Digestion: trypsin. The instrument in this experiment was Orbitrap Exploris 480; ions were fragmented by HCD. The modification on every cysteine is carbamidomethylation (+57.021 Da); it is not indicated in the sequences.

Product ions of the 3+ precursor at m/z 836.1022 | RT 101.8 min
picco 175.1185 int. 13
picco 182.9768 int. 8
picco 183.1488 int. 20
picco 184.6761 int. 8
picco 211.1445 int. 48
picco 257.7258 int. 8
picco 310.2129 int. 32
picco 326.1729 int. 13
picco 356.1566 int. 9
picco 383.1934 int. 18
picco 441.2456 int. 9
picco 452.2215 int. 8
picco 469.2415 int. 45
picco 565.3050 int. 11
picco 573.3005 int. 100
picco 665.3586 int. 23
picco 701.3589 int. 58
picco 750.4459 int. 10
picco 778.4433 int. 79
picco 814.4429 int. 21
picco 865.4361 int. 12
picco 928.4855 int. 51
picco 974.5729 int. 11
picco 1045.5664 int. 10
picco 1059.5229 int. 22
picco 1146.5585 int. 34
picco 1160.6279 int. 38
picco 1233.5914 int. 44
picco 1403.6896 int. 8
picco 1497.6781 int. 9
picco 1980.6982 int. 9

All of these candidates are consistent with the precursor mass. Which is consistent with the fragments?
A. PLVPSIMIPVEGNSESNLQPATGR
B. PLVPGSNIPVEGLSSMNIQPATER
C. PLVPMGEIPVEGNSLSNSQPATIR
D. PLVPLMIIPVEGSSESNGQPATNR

Answer: B
Tally of matched b and y ions: 3 for A, 15 for B, 3 for C and 3 for D.

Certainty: 0.99
Fragment ions: [(175.1185, "y1"), (183.1488, "a2"), (211.1445, "b2"), (310.2129, "b3"), (326.1729, "int(PVE)"), (356.1566, "int(PGSN)"), (383.1934, "int(PVEG)"), (469.2415, "int(PGSNI)"), (573.3005, "y5"), (665.3586, "b7"), (701.3589, "y6"), (778.4433, "b8"), (814.4429, "y7"), (928.4855, "y8"), (974.5729, "b10"), (1059.5229, "y9"), (1146.5585, "y10"), (1160.6279, "b12"), (1233.5914, "y11"), (1403.6896, "y13")]